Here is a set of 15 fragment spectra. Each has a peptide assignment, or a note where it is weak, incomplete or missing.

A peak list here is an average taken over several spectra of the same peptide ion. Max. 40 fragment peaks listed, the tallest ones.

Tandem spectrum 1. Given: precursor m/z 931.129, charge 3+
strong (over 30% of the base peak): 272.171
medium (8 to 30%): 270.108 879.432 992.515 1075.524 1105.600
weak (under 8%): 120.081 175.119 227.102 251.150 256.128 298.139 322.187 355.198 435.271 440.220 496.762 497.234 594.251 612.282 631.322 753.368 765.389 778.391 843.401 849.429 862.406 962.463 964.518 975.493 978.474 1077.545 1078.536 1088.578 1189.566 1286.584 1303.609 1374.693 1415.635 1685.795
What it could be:
* LHALTNDNILPGDLN(+0.98)NPEAFLMDPR 0.95
Identified fragments:
272.171,y2
1105.600,b10
992.515,b9
1075.524,y9
879.432,b8
270.108,int PGD
322.187,b3
849.429,y7
778.391,y6
175.119,y1
251.150,b2
631.322,y5
1088.578,b10-NH3
765.389,b7
975.493,b9-NH3
1189.566,y10
964.518,a9
435.271,b4
1286.584,y11-H2O
298.139,int PEA
440.220,b8++
978.474,y8
862.406,b8-NH3
227.102,int PE
1374.693,b13
496.762,b9++
120.081,imm F

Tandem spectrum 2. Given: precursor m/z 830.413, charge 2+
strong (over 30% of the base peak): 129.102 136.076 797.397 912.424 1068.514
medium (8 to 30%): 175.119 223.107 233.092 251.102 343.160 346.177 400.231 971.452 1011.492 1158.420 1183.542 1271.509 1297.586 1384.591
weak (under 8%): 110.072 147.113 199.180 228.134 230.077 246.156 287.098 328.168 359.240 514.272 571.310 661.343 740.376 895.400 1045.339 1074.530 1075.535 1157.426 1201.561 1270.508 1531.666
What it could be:
* MTLLMVSHSVEDAAR 0.90
Identified fragments:
175.119,y1
1183.542,y11-H2O
346.177,b3
233.092,b2
971.452,y9
246.156,y2
110.072,imm H
328.168,b3-H2O
1201.561,y11

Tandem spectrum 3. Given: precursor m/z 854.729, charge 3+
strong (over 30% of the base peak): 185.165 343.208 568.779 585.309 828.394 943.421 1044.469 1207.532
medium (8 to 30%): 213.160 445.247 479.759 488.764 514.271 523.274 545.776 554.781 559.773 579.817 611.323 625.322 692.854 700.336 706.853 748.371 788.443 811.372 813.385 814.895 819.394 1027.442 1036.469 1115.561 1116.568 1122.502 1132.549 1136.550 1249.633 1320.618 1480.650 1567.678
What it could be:
* (+58.01)-LVAMGGIGHTSC(+57.02)LYTDQDNQPAR 0.90
Identified fragments:
1044.469,y9
1207.532,y10
943.421,y8
343.208,y3
828.394,y7
585.309,y5
700.336,y6
1320.618,y11
1567.678,y13
1480.650,y12
1027.442,y9-NH3
811.372,y7-NH3
1036.469,y19-H2O++

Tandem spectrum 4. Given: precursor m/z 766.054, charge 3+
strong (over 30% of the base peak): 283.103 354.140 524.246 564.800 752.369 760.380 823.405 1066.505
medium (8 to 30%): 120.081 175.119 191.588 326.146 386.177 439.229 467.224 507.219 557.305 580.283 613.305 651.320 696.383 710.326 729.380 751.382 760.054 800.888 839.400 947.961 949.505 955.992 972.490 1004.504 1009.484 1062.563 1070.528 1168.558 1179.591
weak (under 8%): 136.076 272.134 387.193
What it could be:
* RNDVN(+14.02)PEITDRFEFFIGGR 0.99
Identified fragments:
760.380,precursor-NH3+++
564.800,y9++
580.283,int RFEF
955.992,y16++
386.177,b3
175.119,y1
839.400,b7
729.380,y12++
120.081,imm F
613.305,b5
1168.558,b10
1070.528,y18++
696.383,y6
760.054,precursor-H2O+++
1004.504,b16++
800.888,b13++
947.961,b15++
972.490,y8
272.134,y3-NH3

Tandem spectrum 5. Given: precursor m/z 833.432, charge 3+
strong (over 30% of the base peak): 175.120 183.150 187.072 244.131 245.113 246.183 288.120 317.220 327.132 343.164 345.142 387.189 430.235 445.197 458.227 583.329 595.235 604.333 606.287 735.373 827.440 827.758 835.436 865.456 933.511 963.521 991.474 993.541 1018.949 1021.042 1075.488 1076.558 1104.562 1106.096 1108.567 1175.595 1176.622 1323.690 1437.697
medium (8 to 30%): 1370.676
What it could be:
* DATGIDPVSLIAFDKVVMTADAVK plus a sodium ion in place of a proton (+21.982 Da), site not determined 0.99
Identified fragments:
933.511,y9
327.132,b4-H2O
735.373,y7
991.474,b10
187.072,b2
595.235,b6
1021.042,y19++
1437.697,b14
345.142,b4
827.440,precursor-H2O+++
317.220,y3
1175.595,b12
288.120,b3
827.758,precursor-NH3+++
244.131,int DK
604.333,y6
1106.096,y21++
430.235,a5
246.183,y2
1104.562,b11
1076.558,a11
458.227,b5

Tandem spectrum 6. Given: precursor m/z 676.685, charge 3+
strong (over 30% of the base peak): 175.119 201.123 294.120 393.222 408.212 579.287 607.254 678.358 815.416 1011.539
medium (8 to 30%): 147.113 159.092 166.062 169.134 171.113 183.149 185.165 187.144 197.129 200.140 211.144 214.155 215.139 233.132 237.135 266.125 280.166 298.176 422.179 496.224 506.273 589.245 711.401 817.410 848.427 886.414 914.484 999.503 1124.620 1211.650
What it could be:
* (+27.99)-HQQGQPLSLPVHVADAFR 0.99
Identified fragments:
1011.539,y9
607.254,b5
579.287,y5
678.358,y6
393.222,y3
201.123,int LS
815.416,y7
408.212,y7++
175.119,y1
294.120,b2
280.166,int PLS-H2O
197.129,int PV
506.273,y9++
183.149,int PL-CO
298.176,int PLS
886.414,b8-H2O
166.062,b1
169.134,int PV-CO
171.113,int VA
914.484,y8
1211.650,y11
211.144,int PL
711.401,y13++
589.245,b5-H2O
237.135,int VH
422.179,b3
266.125,a2
999.503,b9-H2O
1124.620,y10

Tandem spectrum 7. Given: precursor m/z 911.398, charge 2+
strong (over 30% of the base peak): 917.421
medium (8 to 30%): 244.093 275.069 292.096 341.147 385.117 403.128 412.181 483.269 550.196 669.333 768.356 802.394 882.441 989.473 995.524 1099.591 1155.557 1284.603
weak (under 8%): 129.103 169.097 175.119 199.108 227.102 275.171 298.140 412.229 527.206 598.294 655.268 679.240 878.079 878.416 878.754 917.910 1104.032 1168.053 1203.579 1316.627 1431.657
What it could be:
* M(+15.99)DQFEC(+57.02)INVADAHQK 0.99
Identified fragments:
882.441,y8
669.333,y6
1155.557,y10
1284.603,y11
483.269,y4
995.524,y9
412.229,y3
598.294,y5
129.103,y1-H2O
1431.657,y12
275.171,y2

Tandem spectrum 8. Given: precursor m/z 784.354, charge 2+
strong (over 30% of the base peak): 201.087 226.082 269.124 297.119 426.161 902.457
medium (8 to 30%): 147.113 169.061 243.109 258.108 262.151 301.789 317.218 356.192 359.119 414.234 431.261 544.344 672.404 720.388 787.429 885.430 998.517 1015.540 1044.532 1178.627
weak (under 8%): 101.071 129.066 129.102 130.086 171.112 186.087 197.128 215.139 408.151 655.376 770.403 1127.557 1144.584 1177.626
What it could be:
* ANGAEIDDGT(+79.97)INGIK 0.90
Identified fragments:
297.119,b4-NH3
226.082,b3-NH3
426.161,b5-NH3
201.087,int AE
431.261,y4
243.109,b3
169.061,b2-NH3
147.113,y1
258.108,int GAE
317.218,y3
544.344,y5
414.234,y4-NH3
130.086,y1-NH3
129.066,int GA
186.087,b2
129.102,y1-H2O
101.071,int GA-CO
171.112,int GI

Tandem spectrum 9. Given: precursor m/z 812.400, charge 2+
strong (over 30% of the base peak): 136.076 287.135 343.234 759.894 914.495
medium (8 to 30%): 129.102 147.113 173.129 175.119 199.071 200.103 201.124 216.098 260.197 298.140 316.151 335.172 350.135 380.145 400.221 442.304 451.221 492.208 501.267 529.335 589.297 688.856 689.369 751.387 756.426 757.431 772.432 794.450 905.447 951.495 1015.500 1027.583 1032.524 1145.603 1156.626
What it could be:
* VTDYLQ(+0.98)M(+15.99)GQEVPVK 0.60
* VTDYLQM(+15.99)GQ(+0.98)EVPVK 0.40
The fragments leave the site open.
Identified fragments, taking the likeliest candidate:
343.234,y3
136.076,imm Y
147.113,y1
316.151,b3
201.124,b2
298.140,b3-H2O
129.102,y1-H2O
380.145,int TDY
756.426,y7
442.304,y4
173.129,a2

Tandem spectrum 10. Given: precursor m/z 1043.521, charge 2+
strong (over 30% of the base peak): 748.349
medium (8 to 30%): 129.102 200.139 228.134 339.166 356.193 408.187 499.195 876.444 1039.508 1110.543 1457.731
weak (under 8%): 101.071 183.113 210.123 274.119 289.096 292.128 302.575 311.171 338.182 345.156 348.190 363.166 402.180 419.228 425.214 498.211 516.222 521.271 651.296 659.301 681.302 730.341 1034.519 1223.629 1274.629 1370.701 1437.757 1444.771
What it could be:
* F(+44.99)TAEGVQEIDYKDIATLK 0.60
Identified fragments:
129.102,y1-H2O
101.071,imm Q
1034.519,precursor-H2O++

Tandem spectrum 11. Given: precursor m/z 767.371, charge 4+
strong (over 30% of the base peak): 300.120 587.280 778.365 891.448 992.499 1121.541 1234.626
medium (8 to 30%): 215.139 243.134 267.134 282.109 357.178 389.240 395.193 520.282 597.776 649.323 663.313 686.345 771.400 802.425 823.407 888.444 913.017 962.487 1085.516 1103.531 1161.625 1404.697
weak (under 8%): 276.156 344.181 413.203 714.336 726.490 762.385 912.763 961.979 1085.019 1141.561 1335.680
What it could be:
* LNEAEQVLDMF(+0.98)GDHFGLNIVHVPAEDR 0.90
Identified fragments:
587.280,y5
823.407,y7
888.444,y16++
962.487,y17++
1085.516,y19++
802.425,y14++
357.178,b3
686.345,y6

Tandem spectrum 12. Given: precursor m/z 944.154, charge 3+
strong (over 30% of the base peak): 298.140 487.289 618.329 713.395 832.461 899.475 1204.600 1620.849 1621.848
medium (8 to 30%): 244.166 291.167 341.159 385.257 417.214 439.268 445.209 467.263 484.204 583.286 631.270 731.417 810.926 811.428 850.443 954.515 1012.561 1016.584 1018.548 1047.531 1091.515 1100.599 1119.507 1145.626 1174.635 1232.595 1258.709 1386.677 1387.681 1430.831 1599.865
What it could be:
* GEPAEFPVNGVIPGWIEALTLMPVGSK with a sodium ion in place of a proton (+21.982 Da); the site is not settled 0.90
Identified fragments:
487.289,y5
298.140,int EPA
832.461,y8
618.329,y6
1204.600,a12
1145.626,y11
1232.595,b12
341.159,int PGW
291.167,y3
1016.584,y10
467.263,int PVNGV
731.417,y7
1119.507,b11
1258.709,y12
1091.515,a11
1387.681,b14 isotope
583.286,int PGWIE
1386.677,b14

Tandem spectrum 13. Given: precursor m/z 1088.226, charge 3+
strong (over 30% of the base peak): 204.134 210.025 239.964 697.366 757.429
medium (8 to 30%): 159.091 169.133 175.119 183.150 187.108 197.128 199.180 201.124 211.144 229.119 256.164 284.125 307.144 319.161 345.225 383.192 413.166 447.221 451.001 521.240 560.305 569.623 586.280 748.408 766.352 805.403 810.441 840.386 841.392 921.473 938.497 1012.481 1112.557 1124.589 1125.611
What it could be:
* M(+15.99)SNNALQTIINARLPGEEGLWQIHLQDGK 0.90
Identified fragments:
204.134,y2
697.366,y6
560.305,y5
284.125,int PGE
810.441,y7
1124.589,y9
187.108,y2-NH3
938.497,y8
413.166,int PGEE
447.221,y4
319.161,y3
805.403,y14++
921.473,y8-NH3
159.091,imm W

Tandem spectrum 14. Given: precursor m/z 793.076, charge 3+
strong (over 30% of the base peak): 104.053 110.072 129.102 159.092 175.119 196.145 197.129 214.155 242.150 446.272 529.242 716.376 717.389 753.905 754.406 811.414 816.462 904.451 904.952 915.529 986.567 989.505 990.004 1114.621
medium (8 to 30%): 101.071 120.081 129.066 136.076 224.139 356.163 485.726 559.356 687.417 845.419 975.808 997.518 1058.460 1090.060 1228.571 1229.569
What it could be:
* ETNVVLKPGMTF(+0.98)TIEPMVNAGK 0.60
Identified fragments:
716.376,y7
104.053,imm M
129.102,y1-H2O
717.389,y7 isotope
120.081,imm F
845.419,y8

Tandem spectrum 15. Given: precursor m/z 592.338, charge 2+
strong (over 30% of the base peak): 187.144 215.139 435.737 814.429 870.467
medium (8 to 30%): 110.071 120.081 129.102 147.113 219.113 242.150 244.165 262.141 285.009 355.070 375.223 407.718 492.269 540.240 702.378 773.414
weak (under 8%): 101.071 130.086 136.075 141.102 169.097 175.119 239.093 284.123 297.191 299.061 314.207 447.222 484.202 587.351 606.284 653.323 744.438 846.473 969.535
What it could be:
* TLVPADANALAK 0.99
Identified fragments:
215.139,b2
870.467,y9
187.144,a2
435.737,y9++
129.102,y1-H2O
773.414,y8
147.113,y1
702.378,y7
540.240,int PADANA
284.123,int PAD
141.102,int PA-CO
314.207,b3
169.097,int PA
587.351,y6
969.535,y10
130.086,y1-NH3

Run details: Species: Escherichia coli. Fragmentation mode: HCD.